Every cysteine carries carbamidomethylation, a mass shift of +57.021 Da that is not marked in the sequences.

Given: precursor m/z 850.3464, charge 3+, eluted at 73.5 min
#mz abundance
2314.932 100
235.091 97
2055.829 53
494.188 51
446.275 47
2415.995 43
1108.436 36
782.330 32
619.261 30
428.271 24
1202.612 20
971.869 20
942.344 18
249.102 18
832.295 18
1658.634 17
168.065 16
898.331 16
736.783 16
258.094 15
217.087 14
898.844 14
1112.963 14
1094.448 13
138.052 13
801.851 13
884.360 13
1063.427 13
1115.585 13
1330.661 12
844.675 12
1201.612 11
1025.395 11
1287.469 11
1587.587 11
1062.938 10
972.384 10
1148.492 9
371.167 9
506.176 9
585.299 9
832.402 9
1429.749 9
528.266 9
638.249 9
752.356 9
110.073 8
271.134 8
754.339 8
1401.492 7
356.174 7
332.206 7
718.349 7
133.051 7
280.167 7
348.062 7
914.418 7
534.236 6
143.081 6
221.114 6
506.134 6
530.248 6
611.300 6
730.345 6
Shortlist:
1. (-17.03)-QHPCLYCTDENADAHFICVTD, 0.99
Intensity explained: 59%
Bond coverage: 16 of 20
Order not shown by the fragments: Q1-H2, P3-C4, T8-E10
Assigned peaks: 110.073 is H immonium | 235.091 is y2 | 249.102 is b2 | 494.188 is y4 | 506.176 is b4 | 534.236 is int(PCLY) | 619.261 is b5 | 736.783 is b12++ | 754.339 is y6 | 782.330 is b6 | 844.675 is parent-NH3+++ | 884.360 is y15++ | 898.331 is b15++ | 942.344 is b7 | 971.869 is b16++ | 1025.395 is b8-H2O | 1108.436 is b18++ | 1148.492 is y10 | 1287.469 is b10 | 1401.492 is b11 | 1587.587 is b13 | 1658.634 is b14 | 2055.829 is b17 | 2314.932 is b19 | 2415.995 is b20

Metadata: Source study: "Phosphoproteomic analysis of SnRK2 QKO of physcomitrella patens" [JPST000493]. The protease used was trypsin. Measured on TripleTOF 5600.